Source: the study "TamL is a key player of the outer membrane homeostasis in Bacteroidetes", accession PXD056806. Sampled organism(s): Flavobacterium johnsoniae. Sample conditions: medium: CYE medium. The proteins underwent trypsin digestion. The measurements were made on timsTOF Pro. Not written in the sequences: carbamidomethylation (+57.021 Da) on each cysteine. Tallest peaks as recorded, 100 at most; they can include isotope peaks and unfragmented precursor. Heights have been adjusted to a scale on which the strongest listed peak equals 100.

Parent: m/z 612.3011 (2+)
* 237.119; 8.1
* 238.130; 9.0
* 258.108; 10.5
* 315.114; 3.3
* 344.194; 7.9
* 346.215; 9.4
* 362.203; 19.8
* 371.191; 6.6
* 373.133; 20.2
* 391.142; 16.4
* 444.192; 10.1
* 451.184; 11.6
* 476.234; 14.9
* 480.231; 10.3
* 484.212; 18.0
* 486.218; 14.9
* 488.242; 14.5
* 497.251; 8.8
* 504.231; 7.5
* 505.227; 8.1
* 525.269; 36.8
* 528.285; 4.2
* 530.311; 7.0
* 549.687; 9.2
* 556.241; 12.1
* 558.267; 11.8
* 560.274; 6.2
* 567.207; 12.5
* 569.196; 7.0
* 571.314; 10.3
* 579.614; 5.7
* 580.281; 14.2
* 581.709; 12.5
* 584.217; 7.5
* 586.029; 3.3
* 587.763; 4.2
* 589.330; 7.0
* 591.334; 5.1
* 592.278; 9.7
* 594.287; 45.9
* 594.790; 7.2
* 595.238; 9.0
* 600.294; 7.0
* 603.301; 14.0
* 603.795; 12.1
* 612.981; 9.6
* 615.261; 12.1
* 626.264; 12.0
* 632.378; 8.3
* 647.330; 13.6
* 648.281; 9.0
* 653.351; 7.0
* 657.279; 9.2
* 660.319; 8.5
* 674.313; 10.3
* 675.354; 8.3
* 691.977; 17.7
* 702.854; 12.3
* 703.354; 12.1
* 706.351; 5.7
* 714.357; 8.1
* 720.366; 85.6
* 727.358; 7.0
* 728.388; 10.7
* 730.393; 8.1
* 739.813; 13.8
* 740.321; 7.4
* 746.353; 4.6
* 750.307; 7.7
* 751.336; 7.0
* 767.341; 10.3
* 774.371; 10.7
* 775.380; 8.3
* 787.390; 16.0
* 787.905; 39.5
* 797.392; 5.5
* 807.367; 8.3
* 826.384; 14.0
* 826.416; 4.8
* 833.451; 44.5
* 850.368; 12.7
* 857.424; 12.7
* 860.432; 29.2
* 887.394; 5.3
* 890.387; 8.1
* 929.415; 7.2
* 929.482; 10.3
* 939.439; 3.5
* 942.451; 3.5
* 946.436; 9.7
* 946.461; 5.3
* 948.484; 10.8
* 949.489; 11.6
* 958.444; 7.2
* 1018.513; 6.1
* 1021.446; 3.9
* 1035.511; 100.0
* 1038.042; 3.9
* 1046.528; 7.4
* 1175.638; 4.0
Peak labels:
mz,ion
258.11,b3-H2O
344.19,y3-H2O
362.20,y3
373.13,b4-H2O
391.14,b4
476.23,a5
486.22,b5-H2O
504.23,b5
560.27,y10-NH3^2
571.31,y5-H2O
589.33,y5
603.30,p-H2O^2
603.80,p-NH3^2
720.37,y6
833.45,y7
948.48,y8
949.49,y8 isotope
1035.51,y9
Peptide candidates: {"STSDIMNLTNK": 0.99}
Mods: none | Elemental formula: C49H86N14O20S | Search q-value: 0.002 | Source protein: Lipocalin-like domain-containing protein (SAMN05444388_102407, A0A1M5J6U0) | Taxon: Flavobacterium johnsoniae | Cleavage: one end was not made by the enzyme